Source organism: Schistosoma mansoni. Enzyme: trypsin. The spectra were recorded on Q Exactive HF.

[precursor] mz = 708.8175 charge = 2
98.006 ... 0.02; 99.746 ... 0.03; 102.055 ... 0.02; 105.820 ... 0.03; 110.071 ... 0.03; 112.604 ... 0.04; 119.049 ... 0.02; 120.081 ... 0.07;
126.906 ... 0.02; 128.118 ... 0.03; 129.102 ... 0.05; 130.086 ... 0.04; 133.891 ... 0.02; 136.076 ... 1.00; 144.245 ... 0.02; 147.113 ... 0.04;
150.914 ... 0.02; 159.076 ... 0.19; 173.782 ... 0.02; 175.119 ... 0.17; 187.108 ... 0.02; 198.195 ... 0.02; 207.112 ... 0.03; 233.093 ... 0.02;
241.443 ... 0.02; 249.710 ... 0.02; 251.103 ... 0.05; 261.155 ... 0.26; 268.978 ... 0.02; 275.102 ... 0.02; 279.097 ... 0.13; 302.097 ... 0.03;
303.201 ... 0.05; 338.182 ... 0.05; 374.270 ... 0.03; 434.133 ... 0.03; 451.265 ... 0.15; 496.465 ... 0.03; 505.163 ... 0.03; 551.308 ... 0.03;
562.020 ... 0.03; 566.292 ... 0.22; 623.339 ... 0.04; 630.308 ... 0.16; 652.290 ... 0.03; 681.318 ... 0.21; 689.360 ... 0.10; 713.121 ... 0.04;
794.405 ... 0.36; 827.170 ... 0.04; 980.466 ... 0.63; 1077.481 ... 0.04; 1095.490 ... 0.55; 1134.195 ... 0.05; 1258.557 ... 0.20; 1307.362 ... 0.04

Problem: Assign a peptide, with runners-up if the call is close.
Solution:
1. SAYDGELDDIYR (secure, 99%)

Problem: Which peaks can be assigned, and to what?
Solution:
- Imm-E, 102.055
- Imm-Y, 136.076
- b2, 159.076
- y1, 175.119
- internal-YD-CO, 251.103
- internal-YD, 279.097
- internal-DGE, 302.097
- y2, 338.182
- y3, 451.265
- y4, 566.292
- y5, 681.318
- y6, 794.405
- y8, 980.466
- y9-H2O, 1077.481
- y9, 1095.490
- y10, 1258.557

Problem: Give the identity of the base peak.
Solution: That peak, m/z 136.076, is Imm-Y: the immonium ion of tyrosine.